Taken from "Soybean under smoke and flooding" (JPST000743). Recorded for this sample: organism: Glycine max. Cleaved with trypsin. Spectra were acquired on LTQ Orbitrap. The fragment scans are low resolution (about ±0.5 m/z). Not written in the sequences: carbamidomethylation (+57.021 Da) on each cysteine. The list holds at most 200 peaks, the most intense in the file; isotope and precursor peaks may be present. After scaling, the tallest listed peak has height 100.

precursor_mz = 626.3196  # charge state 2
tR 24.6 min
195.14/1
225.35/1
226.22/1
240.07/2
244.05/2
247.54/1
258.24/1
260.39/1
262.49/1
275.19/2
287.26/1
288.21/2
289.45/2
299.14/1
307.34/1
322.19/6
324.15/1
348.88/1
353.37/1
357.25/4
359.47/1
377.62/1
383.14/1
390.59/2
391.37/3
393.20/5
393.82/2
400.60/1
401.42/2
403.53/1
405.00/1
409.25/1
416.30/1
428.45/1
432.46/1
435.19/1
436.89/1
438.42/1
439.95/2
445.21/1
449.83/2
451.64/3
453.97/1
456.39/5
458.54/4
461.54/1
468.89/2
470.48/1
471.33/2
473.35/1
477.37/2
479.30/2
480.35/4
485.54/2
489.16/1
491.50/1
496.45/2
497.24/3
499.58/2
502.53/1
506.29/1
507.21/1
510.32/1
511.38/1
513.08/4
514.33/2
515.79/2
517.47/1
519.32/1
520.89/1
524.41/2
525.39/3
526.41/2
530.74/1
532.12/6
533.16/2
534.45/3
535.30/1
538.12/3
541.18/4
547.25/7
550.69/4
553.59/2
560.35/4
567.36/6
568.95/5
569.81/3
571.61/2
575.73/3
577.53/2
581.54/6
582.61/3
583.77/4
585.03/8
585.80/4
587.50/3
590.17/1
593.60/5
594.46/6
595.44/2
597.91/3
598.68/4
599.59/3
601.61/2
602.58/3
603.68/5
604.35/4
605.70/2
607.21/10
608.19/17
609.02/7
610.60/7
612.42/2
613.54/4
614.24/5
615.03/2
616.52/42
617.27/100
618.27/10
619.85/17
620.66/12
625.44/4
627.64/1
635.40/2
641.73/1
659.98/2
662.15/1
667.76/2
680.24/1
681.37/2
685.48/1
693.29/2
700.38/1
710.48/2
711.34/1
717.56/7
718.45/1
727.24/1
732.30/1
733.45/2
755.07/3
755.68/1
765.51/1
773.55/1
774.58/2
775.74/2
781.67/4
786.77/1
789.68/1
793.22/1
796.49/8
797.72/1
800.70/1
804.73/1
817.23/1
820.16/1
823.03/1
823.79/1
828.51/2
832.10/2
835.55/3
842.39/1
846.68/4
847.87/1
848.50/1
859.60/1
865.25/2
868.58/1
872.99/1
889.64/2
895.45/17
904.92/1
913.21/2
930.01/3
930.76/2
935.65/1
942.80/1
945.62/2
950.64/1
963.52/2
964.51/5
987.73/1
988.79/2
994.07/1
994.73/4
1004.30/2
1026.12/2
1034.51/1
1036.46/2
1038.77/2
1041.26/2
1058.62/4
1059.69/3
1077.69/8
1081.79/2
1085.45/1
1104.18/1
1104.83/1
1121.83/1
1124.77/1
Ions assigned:
322.19 y2 +FR
393.20 y3 +A
480.35 y4 +S
567.36 y5 +S
681.37 y6 +N
796.49 y7 +D
895.45 y8 +V
357.25 b4
456.39 b5 +V
1077.69 b11
617.27 precursor-H2O++
Matches:
#1 GTVVVDNSSAFR - 99%
PTMs: none
Elemental formula: C53H86N16O19
Calculated mass: 1250.6255 Da
Error: -0.7 ppm
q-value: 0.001
Precursor neutral mass: 1250.625 Da